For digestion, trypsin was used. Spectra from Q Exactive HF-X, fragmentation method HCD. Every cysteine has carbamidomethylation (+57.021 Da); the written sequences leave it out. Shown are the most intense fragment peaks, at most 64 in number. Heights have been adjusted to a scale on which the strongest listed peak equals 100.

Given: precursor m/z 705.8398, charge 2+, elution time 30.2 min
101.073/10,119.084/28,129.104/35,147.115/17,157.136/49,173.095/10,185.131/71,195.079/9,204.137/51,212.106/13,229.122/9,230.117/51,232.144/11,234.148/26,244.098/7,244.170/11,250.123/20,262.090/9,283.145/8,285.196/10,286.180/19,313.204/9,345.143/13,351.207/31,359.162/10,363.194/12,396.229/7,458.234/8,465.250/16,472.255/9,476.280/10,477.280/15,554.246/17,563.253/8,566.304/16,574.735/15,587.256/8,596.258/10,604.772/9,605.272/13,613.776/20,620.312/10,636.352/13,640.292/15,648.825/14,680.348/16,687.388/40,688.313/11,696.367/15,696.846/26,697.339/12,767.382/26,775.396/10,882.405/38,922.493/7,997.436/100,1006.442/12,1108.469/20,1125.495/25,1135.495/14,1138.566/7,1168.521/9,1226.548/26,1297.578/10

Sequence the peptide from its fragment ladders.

Charge 2+ and m/z 705.8398 put the neutral mass of the precursor at 1409.665 Da.

y series, read from the C-terminus, starting from water plus a proton (19.018):
y1 147.115: +128.097 = K
y2 204.137: +57.022 = G
y3 351.207: +147.070 = F
y4 465.250: +114.043 = N
y5 566.304: +101.054 = T
y6 680.348: +114.044 = N
y7 767.382: +87.034 = S
y8 882.405: +115.023 = D
y9 997.436: +115.031 = D
y10 1125.495: +128.059 = Q
y11 1226.548: +101.053 = T
y12 1297.578: +71.030 = A
From: last y ion; to: whole peptide (MH+); difference: 113.09 = L/I

Take a proton (1.007) as the start and read the b series from the N-terminus:
b2 185.131: +184.124 = a gap that fits A + L/I (order open)
b3 286.180: +101.049 = T

This spectrum was matched to LATQDDSNTNFGK, which has a computed mass of 1409.642 Da. The ladders do not distinguish L from I.

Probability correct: 0.99
Peaks accounted for: 147.115: y(1) | 204.137: y(2) | 351.207: y(3) | 465.250: y(4) | 566.304: y(5) | 680.348: y(6) | 767.382: y(7) | 882.405: y(8) | 997.436: y(9) | 1125.495: y(10) | 563.253: y(10)²⁺ | 1226.548: y(11) | 613.776: y(11)²⁺ | 1297.578: y(12) | 185.131: b(2) | 286.180: b(3) | 129.104: y(1)-H2O | 1108.469: y(10)-NH3 | 554.246: y(10)-H2O²⁺ | 604.772: y(11)-H2O²⁺ | 640.292: y(12)-H2O²⁺ | 396.229: b(4)-H2O | 157.136: a(2) | 173.095: internal AT | 212.106: internal TQ-H2O | 230.117: internal TQ | 244.098: internal QD | 345.143: internal TQD | 101.073: immonium Q | 605.272: y(11)-H2O²⁺ isotope